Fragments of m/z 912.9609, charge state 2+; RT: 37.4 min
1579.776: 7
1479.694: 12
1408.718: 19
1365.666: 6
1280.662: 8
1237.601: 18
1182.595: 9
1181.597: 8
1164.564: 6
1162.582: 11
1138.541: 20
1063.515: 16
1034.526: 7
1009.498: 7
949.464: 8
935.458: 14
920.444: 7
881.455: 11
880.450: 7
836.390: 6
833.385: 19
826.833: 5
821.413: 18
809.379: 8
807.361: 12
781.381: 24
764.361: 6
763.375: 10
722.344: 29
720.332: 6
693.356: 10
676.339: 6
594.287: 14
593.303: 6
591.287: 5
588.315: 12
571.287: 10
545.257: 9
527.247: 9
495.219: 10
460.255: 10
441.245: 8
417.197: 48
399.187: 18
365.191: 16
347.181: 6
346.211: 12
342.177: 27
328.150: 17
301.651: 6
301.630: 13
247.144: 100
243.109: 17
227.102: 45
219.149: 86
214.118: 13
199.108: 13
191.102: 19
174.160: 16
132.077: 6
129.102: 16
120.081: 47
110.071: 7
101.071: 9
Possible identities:
1. FVVNQVEEVHVQPETA (secure)
Chemical formula: C81H125N21O27
Error: +1.0 ppm
Intensity explained: 72%
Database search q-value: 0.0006
Specificity: one end was not made by the enzyme
Annotation: immonium Q at 101.07; immonium H at 110.07; immonium F at 120.08; y2 at 191.10; int. PE-CO at 199.11; int. VN at 214.12; a2 at 219.15; int. PE at 227.10; int. NQ at 243.11; b2 at 247.14; int. PET at 328.15; int. VNQ at 342.18; b3 at 346.21; int. HVQ at 365.19; y4-H2O at 399.19; y4 at 417.20; int. VVNQ at 441.25; b4 at 460.26; int. EEVH at 495.22; y5-H2O at 527.25; y5 at 545.26; b5-NH3 at 571.29; b5 at 588.32; y7-H2O at 763.38; y7-NH3 at 764.36; y7 at 781.38; y8 at 880.45; y9 at 1009.50; y10 at 1138.54; b10-NH3 at 1164.56; b10 at 1181.60; b10 iso1 at 1182.60; y11 at 1237.60; b11 at 1280.66; y12 at 1365.67; b12 at 1408.72; y13 at 1479.69

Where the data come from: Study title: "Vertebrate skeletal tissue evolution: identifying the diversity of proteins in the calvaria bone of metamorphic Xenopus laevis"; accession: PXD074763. The sample material stems from Xenopus laevis. Conditions of this sample: material: calvaria bone (frontoparietal); time: stage NF60 (metamorphic tadpole). Enzyme: trypsin. Instrument used: Q Exactive HF-X. Fragmentation used: HCD.